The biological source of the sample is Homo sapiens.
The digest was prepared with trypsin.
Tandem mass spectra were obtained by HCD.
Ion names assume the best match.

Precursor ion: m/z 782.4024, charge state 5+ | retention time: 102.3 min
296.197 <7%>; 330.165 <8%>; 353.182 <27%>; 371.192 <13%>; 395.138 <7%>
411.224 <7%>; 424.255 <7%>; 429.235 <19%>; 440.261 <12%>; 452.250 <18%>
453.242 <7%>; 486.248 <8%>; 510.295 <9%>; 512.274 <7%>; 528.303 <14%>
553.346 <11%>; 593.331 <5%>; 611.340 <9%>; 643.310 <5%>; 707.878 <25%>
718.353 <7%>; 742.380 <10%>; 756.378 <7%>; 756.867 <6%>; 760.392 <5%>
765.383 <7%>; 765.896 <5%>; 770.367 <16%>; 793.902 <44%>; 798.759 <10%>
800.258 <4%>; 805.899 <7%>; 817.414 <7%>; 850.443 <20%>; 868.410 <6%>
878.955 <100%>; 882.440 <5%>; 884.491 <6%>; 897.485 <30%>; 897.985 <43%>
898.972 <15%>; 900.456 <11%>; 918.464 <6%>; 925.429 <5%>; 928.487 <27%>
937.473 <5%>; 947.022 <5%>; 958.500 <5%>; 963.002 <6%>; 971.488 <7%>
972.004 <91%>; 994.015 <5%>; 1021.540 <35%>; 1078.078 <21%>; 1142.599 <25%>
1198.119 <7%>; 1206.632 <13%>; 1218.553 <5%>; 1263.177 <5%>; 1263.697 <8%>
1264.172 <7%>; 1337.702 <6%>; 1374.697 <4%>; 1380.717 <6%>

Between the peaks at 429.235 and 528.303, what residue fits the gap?
The step is 99.068; valine (V) has residue mass 99.068 and matches it.

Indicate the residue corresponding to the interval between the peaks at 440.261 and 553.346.
It works out to 113.085, which fits leucine or isoleucine (L/I) (residue mass 113.084).

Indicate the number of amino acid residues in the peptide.
37 residues in total.

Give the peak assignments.
y4 440.261; y5 553.346; y13++ 707.878; y15++ 793.902; y16++ 850.443; y17++ 878.955; y18++ 928.487; y19++ 972.004; y20++ 1021.540; y21++ 1078.078; y22++ 1142.599; y23++ 1206.632; y24++ 1263.177; b4 429.235; b5 528.303; b7 760.392; b8 817.414; b9 918.464; y14-H2O++ 756.378; y19-H2O++ 963.002; y23-NH3++ 1198.119; b3-H2O 296.197; b4-H2O 411.224; b5-H2O 510.295; b6-H2O 611.340; b7-H2O 742.380; b9-H2O 900.456; b10-H2O 971.488; b12-H2O 1218.553; int(TLD) 330.165; int(LQE-H2O) 353.182; int(LQE) 371.192; int(C(+57.02)SF) 395.138

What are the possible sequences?
1) VTLDVTMGTAC(+57.02)SFLQELVSVGLGDSRTGEMTVLGHVK | 99%